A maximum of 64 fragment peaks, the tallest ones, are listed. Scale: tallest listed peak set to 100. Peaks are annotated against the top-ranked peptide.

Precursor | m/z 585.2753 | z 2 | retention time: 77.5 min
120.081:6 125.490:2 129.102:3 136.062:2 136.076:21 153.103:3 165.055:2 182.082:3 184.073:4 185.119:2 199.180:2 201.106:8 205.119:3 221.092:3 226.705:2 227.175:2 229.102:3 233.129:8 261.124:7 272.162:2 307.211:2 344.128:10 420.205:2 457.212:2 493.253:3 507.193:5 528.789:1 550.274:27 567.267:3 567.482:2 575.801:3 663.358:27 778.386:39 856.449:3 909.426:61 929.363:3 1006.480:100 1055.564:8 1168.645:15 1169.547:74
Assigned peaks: imm(F) 120.081; imm(Y) 136.076; PM-CO internal 201.106; PM internal 229.102; a2 233.129; b2 261.124; PMD internal 344.128; PMDL internal 457.212; y4 493.253; b4 507.193; y5 550.274; y6 663.358; y7 778.386; y8 909.426; y9 1006.480; prec 1169.547
Putative peptide: YPMDLGGRNF (prob. 99%)
Intensity explained: 84%
Bond coverage: 6 of 9
From protein: Derlin-1 (DERL1, Q9BUN8)
Position in protein: 190-199
Species: Homo sapiens
Precursor neutral mass: 1168.536 Da

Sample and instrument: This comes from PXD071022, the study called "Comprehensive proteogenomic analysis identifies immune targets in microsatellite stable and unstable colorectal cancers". The sample analysed here came from Homo sapiens. Experimental condition: material: primary tumor tissue (colon); clinical group: colorectal adenocarcinoma; extract: HLA class I peptides (W6/32 immunoprecipitation). The workflow contained no protease digestion step. Acquisition was done on Orbitrap Ascend.